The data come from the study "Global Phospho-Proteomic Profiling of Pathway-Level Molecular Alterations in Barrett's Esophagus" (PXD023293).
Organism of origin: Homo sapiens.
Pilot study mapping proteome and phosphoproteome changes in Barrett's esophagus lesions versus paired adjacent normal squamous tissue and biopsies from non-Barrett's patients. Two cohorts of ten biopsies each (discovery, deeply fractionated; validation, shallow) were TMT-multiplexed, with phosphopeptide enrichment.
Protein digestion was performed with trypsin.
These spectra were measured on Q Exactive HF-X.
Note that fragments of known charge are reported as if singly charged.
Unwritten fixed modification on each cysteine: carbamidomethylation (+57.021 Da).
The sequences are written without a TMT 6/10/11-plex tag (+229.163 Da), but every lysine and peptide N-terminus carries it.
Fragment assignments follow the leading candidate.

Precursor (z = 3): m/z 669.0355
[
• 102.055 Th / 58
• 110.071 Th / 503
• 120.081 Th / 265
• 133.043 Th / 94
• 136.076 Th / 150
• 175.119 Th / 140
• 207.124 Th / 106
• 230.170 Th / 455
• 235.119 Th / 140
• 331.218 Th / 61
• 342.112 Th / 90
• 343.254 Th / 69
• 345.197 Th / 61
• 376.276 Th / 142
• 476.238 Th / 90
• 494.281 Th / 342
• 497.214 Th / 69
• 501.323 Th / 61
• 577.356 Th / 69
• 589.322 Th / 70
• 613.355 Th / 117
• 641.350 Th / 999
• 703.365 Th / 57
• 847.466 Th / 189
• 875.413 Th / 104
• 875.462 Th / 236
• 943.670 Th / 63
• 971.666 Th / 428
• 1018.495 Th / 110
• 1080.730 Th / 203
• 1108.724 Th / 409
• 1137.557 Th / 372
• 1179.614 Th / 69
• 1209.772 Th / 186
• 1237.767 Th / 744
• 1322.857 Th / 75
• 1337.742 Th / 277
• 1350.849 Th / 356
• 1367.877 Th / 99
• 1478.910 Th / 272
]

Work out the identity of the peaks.
imm E = 102.06; imm H = 110.07; imm C(cam) = 133.04; imm Y = 136.08; tag ion = 230.17; y2 = 342.11; b1 = 343.25; b3 = 501.32; a5 = 943.67; b5 = 971.67; a6 = 1080.73; b6 = 1108.72; a7 = 1209.77; b7 = 1237.77; a8 = 1322.86; b8 = 1350.85; b9 = 1478.91

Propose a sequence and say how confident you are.
LTGIKHELQANCY, 99%

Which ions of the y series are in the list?
y2.

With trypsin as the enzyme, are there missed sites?
Total missed: 1 (after K5).

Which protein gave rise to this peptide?
Cofilin-1 (CFL1, P23528), residues 128 to 140.

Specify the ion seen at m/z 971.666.
m/z 971.666 is due to b5, that is, the first 5 residues (LTGIK), charge 1+.